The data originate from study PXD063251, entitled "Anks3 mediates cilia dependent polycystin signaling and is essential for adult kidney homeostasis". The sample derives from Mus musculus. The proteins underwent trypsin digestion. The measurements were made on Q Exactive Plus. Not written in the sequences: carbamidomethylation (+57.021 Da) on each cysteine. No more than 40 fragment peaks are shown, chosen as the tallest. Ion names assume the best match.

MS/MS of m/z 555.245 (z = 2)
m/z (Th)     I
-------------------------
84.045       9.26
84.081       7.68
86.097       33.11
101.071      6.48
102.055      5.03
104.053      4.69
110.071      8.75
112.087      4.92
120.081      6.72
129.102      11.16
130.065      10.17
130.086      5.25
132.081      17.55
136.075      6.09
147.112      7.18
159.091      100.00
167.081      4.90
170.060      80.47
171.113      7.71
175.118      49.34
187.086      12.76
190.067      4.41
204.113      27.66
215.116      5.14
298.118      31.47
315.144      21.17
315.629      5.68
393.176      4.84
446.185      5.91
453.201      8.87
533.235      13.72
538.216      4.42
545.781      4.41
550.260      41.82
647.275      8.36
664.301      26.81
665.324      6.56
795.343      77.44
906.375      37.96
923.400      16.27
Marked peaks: 175.118 = y1, 550.260 = y4, 664.301 = y5, 795.343 = y6, 923.400 = y7, 315.144 = b2, 446.185 = b3, 533.235 = y4-NH3, 647.275 = y5-NH3, 906.375 = y7-NH3, 298.118 = b2-NH3, 84.045 = Q-NH3 immonium, 101.071 = Q immonium, 104.053 = M immonium, 112.087 = R-NH3 immonium, 136.075 = Y immonium, 159.091 = W immonium
Interpretation: WQMNPYDR
Match confidence: high, 99%
Competing matches: none close
Modified residues: none
Formula: C49H68N14O14S
Theoretical neutral mass: 1108.4760 Da
Explained intensity: 61%
Backbone bonds with an ion: 5 of 7
Organism: Mus musculus
Observed mass: 1108.475 Da